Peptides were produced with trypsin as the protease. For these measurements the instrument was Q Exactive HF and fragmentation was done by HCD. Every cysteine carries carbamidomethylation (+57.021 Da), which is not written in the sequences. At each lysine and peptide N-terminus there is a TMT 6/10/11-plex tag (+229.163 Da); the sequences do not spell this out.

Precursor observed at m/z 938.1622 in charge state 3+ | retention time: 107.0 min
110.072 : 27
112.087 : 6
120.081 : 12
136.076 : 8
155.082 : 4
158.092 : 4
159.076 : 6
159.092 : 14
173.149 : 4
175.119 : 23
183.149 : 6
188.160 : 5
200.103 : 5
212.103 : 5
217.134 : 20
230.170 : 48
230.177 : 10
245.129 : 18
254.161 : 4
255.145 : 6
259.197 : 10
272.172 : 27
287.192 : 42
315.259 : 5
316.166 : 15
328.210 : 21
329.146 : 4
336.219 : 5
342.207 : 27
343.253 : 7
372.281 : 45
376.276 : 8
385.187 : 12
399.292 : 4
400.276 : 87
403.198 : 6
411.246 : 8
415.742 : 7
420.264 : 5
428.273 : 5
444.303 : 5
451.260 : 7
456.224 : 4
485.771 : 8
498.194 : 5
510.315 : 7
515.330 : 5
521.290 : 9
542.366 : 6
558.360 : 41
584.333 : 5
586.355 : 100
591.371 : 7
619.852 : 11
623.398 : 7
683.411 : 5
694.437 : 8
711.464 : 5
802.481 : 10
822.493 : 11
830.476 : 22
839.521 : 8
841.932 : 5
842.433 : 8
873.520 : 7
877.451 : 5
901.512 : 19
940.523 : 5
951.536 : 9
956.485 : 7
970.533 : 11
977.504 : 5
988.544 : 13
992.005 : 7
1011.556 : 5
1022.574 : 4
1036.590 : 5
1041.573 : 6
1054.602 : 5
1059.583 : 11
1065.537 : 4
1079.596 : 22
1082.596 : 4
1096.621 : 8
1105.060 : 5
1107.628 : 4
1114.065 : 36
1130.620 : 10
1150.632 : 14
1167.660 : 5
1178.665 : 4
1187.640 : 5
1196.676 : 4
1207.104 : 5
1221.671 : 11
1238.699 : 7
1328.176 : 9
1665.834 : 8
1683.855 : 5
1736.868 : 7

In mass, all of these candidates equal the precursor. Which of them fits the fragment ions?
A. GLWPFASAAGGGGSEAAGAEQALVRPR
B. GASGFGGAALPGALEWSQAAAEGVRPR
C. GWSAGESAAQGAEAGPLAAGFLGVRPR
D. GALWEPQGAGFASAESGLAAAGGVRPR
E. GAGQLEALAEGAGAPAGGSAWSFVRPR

Choose A, GLWPFASAAGGGGSEAAGAEQALVRPR.

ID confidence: almost certain
Peak identities:
175.119: y1+
272.172: y2+
428.273: y3+
711.464: y6+
839.521: y7+
420.264: y7++
1096.621: y10+
1167.660: y11+
584.333: y11++
1238.699: y12+
619.852: y12++
841.932: y18++
877.451: y19++
956.485: y21++
992.005: y22++
1065.537: y23++
1114.065: y24++
1207.104: y25++
287.192: b1+
400.276: b2+
586.355: b3+
683.411: b4+
830.476: b5+
901.512: b6+
988.544: b7+
1059.583: b8+
1130.620: b9+
1187.640: b10+
158.092: y1-NH3+
254.161: y2-H2O+
255.145: y2-NH3+
411.246: y3-NH3+
510.315: y4-NH3+
623.398: y5-NH3+
694.437: y6-NH3+
822.493: y7-NH3+
951.536: y8-NH3+
1022.574: y9-NH3+
1079.596: y10-NH3+
1150.632: y11-NH3+
1221.671: y12-NH3+
1665.834: y18-NH3+
1736.868: y19-NH3+
1105.060: y24-H2O++
970.533: b7-H2O+
1041.573: b8-H2O+
259.197: a1+
372.281: a2+
558.360: a3+
802.481: a5+
873.520: a6+
159.076: int(AS)
200.103: int(QA)
217.134: int(PF-CO)
245.129: int(PF)
316.166: int(PFA)
329.146: int(AEQ)
403.198: int(PFAS)
112.087: Imm-R-NH3
120.081: Imm-F
159.092: Imm-W
230.170: whole tag
842.433: y18++ isotope